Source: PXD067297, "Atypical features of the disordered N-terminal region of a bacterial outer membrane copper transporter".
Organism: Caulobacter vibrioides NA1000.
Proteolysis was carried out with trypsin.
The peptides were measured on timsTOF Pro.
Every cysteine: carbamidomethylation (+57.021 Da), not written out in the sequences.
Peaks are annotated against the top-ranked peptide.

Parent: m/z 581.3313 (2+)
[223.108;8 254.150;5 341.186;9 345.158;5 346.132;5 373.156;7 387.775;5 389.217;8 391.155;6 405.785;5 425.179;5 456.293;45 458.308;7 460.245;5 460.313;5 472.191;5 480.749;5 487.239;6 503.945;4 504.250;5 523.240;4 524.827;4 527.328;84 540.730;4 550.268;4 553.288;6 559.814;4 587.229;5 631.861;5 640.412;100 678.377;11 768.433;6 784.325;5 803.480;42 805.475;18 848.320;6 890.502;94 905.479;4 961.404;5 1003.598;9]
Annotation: 456.293 -> y4, 527.328 -> y5 +A, 640.412 -> y6 +I, 803.480 -> y7 +Y, 890.502 -> y8 +S, 1003.598 -> y9 +I, 254.150 -> b3-H2O, 341.186 -> b4-H2O, 504.250 -> b5-H2O
Match: GTISYIAPIAR 99%
Mods: none; Formula: C53H88N14O15; Calculated monoisotopic mass: 1160.6554 Da; Precursor error: -6.3 ppm; Explained intensity: 68%; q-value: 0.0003; Protein match: Transcription elongation factor GreB (greB, A0A0H3C8P2); Species: Caulobacter vibrioides; Precursor neutral mass: 1160.648 Da; Order taken from the database: G1-T2, P8-R11